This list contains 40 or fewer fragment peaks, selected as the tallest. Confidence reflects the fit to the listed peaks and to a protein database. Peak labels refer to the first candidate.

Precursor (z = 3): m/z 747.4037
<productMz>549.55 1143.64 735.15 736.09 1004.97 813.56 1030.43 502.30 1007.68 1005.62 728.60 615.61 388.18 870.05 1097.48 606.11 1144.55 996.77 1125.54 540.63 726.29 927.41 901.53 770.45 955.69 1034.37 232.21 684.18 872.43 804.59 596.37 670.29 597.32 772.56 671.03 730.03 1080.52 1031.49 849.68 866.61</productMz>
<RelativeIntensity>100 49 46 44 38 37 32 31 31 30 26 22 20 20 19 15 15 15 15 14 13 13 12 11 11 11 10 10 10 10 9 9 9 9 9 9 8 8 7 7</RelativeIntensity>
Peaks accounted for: y(2) 232.21 | y(4) 388.18 | y(5) 502.30 | y(6) 615.61 | y(9) 872.43 | y(11) 1097.48 | y(11)^2+ 549.55 | y(12)^2+ 606.11 | y(13)^2+ 670.29 | y(14)^2+ 735.15 | y(15)^2+ 770.45 | y(17)^2+ 849.68 | y(20)^2+ 1007.68 | b(8) 772.56 | b(9) 901.53 | b(10) 1030.43 | b(11) 1143.64 | b(16)^2+ 813.56 | b(17)^2+ 870.05 | b(18)^2+ 927.41 | b(19)^2+ 955.69 | b(20)^2+ 1004.97 | b(6)-H2O 596.37 | b(11)-H2O 1125.54 | b(16)-H2O^2+ 804.59 | y(7) or b(14)^2+ 728.60 | b(10) isotope 1031.49 | b(11) isotope 1144.55
Peptide call: LITNTASAEELPQSGLINGVGR
Match probability: 99%
Modified residues: none | Elemental formula: C95H162N28O34 | Backbone bonds with an ion: 13 of 21 | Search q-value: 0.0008 | Protein: Laccase (M408DRAFT_327727, A0A0C3ASH0) | Location: 188-209 | Organism: Serendipita vermifera | Precursor neutral mass: 2239.189 Da

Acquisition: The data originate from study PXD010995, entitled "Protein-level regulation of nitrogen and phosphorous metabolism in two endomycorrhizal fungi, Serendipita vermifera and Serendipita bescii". Taxon: Serendipita vermifera MAFF 305830. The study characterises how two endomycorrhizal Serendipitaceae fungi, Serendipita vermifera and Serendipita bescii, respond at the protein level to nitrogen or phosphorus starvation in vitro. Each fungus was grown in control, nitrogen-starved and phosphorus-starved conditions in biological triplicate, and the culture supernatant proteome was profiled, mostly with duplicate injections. Sample conditions: method: 2D LC-MS/MS, LTQ Orbitrap. Digestion protease: trypsin. Expect fragment mass errors of up to 0.5 m/z.